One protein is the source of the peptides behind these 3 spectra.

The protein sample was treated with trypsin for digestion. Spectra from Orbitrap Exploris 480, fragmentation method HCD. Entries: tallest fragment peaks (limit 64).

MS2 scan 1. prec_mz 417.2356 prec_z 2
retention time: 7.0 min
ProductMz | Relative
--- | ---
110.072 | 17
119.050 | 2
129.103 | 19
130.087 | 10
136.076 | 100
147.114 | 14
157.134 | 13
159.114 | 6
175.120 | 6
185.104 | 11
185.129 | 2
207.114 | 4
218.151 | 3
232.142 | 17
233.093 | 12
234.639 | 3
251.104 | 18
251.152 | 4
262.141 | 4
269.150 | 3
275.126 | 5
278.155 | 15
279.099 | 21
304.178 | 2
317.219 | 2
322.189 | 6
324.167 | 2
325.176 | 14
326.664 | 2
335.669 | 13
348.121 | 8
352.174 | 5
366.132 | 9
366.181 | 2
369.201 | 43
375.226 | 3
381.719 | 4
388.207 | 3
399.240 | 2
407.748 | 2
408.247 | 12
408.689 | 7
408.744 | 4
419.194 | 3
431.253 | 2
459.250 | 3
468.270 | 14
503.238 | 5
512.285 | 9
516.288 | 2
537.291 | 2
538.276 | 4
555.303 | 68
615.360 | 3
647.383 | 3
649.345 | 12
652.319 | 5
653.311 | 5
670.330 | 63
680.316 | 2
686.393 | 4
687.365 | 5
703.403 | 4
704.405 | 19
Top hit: ALHHLDK
Conf.: near certain, 99%
Explained peaks: y1-H2O 129.103, immonium H 110.072, y1 147.114, y5++ 325.176, a2 157.134, y5 649.345, y1-NH3 130.087, y4 512.285, b3 322.189, b6 687.365, y2 262.141, y6++ 381.719, b4 459.250, y3 375.226, a4 431.253, b2 185.129, b3-H2O 304.178
Likely co-fragmented peptide: YDSVHGR, 2+, precursor 417.20. Ions: y1 175.120, y2 232.142, b2 279.099, b3 366.132, y3 369.201, y4 468.270, y5 555.303, y6 670.330

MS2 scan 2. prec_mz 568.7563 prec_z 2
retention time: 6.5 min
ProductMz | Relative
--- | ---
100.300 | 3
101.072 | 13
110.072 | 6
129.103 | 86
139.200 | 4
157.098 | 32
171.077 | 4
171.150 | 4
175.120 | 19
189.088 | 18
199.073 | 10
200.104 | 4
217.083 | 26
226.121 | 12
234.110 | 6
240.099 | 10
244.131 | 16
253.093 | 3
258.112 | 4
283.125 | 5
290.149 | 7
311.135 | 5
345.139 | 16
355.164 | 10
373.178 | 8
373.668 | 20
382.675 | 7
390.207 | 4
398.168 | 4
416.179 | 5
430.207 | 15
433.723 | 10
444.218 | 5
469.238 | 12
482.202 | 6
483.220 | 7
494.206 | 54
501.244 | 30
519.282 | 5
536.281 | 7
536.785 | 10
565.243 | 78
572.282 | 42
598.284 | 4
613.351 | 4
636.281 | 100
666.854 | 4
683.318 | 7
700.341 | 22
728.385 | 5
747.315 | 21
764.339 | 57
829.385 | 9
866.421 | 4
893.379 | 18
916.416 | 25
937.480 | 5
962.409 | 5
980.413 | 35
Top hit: GVSEQAAGM[Oxidation]DR
Conf.: near certain, 99%
Explained peaks: y6 636.281, a2 129.103, y5 565.243, y7 764.339, y4 494.206, y6-CH4SO 572.282, y9 980.413, b2 157.098, y5-CH4SO 501.244, SE internal 217.083, y9-CH4SO 916.416, y7-CH4SO 700.341, y7-NH3 747.315, y7-H2O++ 373.668, y1 175.120, y8 893.379, SE-CO internal 189.088, b3 244.131, y4-CH4SO 430.207, immonium Q 101.072, b3-H2O 226.121, SE-H2O internal 199.073, b4-H2O 355.164, EQ-H2O internal 240.099, y8-CH4SO 829.385, b4 373.178, y2 290.149, y7++ 382.675, b5-H2O 483.220, y9-NH3++ 482.202, y9-H2O 962.409, SEQA internal 416.179, y5++ 283.125, EQ internal 258.112, QA internal 200.104

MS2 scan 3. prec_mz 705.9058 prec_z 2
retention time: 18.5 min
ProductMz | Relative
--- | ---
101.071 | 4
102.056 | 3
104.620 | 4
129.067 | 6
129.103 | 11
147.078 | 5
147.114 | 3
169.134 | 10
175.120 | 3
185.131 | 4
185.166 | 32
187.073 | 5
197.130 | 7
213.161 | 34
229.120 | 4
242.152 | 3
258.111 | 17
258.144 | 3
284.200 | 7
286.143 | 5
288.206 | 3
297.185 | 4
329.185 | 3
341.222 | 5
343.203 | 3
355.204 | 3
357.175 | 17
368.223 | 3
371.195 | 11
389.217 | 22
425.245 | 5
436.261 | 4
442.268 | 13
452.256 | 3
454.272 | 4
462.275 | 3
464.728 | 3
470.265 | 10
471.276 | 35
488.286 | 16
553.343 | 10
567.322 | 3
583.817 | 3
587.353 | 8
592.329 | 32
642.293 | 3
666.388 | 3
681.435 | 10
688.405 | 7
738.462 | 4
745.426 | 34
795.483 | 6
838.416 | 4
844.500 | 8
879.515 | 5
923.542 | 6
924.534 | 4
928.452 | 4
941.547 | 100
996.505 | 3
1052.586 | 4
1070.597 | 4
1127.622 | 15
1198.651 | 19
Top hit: VLAGEPVGTVVKGGQ
Conf.: near certain, 99%
Explained peaks: y10 941.547, y10++ 471.276, y8 745.426, b2 213.161, a2 185.166, y4 389.217, y13 1198.651, AGE internal 258.111, y5 488.286, y12 1127.622, a5 442.268, LAGE internal 371.195, PV-CO internal 169.134, PVGTVV internal 553.343, b5 470.265, y9 844.500, y6 587.353, b3 284.200, PV internal 197.130, y7 688.405, y1-H2O 129.067, y10-H2O 923.542, b4 341.222, y2-NH3 187.073, y1 147.078, y11 1070.597, y10-NH3 924.534, PVGTV internal 454.272, LA internal 185.131, y11-H2O 1052.586, immonium Q 101.071, b5-H2O 452.256, immonium E 102.056, y10-H2O++ 462.275, LAG internal 242.152, b7 666.388, b6 567.322

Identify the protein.
Uridylate kinase (pyrH, A0A4P6HH07, Solidesulfovibrio carbinolicus).

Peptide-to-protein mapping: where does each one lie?
GVSEQAAGMDR (60-70), ALHHLDK (119-125), VLAGEPVGTVVKGGQ (226-240).

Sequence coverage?
Coverage by residue: 33 of 240 (14%).